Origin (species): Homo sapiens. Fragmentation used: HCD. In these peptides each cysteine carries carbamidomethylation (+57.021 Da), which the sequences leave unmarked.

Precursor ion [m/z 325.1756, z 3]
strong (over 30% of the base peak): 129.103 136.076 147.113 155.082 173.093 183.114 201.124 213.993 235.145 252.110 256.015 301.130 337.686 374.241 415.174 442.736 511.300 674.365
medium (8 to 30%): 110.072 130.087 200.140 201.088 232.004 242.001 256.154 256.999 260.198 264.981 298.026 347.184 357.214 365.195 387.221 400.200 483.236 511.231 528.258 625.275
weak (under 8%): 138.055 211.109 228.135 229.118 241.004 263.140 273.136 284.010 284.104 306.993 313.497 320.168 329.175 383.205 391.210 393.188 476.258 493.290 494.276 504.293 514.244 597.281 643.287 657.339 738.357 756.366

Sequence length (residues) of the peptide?
A total of 8 residues.

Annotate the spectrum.
immonium H 110.07, y1-H2O 129.10, y1-NH3 130.09, immonium Y 136.08, y1 147.11, a2 173.09, internal NL-CO 200.14, b2 201.09, internal EV-CO 201.12, internal EV-H2O 211.11, internal NL 228.14, internal EV 229.12, internal VY-CO 235.15, internal HN 252.11, y4++ 256.15, y2 260.20, internal VY 263.14, internal YH-CO 273.14, internal YH 301.13, y5-NH3++ 329.18, y5++ 337.69, y3-NH3 357.21, internal HNL 365.20, y3 374.24, y6++ 387.22, internal VYH 400.20, internal YHN 415.17, y7-H2O++ 442.74, y4-H2O 493.29, y4-NH3 494.28, y4 511.30, internal VYHN 514.24, internal YHNL 528.26, y5-NH3 657.34, y5 674.37

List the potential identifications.
AEVYHNLK
Certainty: confident, 99%